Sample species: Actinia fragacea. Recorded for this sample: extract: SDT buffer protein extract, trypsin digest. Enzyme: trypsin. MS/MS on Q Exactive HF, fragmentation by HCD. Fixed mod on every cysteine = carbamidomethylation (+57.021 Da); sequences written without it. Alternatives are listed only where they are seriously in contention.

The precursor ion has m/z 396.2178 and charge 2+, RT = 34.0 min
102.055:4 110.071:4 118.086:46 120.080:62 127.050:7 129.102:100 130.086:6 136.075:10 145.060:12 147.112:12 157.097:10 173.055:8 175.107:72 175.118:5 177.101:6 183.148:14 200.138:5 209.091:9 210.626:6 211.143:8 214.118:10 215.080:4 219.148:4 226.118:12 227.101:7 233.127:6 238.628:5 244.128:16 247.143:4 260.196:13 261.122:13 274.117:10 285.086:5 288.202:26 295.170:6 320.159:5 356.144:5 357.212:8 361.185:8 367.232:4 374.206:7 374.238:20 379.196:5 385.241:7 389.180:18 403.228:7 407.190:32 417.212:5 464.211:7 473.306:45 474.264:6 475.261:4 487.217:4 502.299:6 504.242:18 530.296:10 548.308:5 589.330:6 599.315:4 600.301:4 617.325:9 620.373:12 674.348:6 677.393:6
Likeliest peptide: DKYPIGV - probable, 95%
PTMs: none | Calculated monoisotopic mass: 790.4225 Da | Share of listed intensity explained: 37% | Cleavages seen: 5 of 6 | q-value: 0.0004 | Residues the ladder does not order: D1-K2
Fragment matches:
y1 118.086
y2 175.107
y4 385.241
y5 548.308
b2 244.128
b3 407.190
b4 504.242
b5 617.325
b6 674.348
y2-H2O 157.097
y4-H2O 367.232
b2-H2O 226.118
b2-NH3 227.101
b3-H2O 389.180
b4-NH3 487.217
b5-H2O 599.315
b5-NH3 600.301
a3 379.196
a5 589.330
internal YPI 374.206
internal KYPI 502.299
immonium Y 136.075